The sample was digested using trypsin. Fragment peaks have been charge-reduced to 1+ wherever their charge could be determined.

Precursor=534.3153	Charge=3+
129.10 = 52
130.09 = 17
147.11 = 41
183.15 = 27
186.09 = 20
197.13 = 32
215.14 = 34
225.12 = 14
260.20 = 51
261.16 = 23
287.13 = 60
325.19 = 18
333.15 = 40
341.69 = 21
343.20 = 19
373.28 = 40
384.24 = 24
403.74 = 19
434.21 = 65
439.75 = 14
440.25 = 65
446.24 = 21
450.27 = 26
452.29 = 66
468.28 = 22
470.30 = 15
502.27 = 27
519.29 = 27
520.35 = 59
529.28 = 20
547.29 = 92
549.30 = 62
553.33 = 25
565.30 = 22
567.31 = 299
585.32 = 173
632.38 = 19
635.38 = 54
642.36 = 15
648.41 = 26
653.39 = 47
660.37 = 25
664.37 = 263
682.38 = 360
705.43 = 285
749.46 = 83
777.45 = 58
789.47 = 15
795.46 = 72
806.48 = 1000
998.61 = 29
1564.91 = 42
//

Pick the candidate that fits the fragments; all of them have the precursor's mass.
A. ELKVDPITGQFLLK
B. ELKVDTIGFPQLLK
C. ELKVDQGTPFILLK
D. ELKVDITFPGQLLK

Choice A, ELKVDPITGQFLLK. The counts of b and y ions that match are 13 for A, 6 for B, 5 for C and 5 for D.

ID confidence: confident, 99%
Assigned peaks:
- 129.10: y1-H2O
- 130.09: y1-NH3
- 147.11: y1
- 186.09: GQ internal
- 215.14: a2
- 225.12: b2-H2O
- 260.20: y2
- 261.16: FL internal
- 287.13: TGQ internal
- 333.15: GQF internal
- 341.69: b6++
- 343.20: KVD internal
- 373.28: y3
- 403.74: y7++
- 434.21: TGQF internal
- 439.75: b8-H2O++
- 440.25: KVDP internal
- 446.24: GQFL internal
- 452.29: b4-H2O
- 470.30: b4
- 520.35: y4
- 567.31: b5-H2O
- 585.32: b5
- 648.41: y5
- 664.37: b6-H2O
- 682.38: b6
- 705.43: y6
- 777.45: b7-H2O
- 795.46: b7
- 806.48: y7
- 998.61: y9-H2O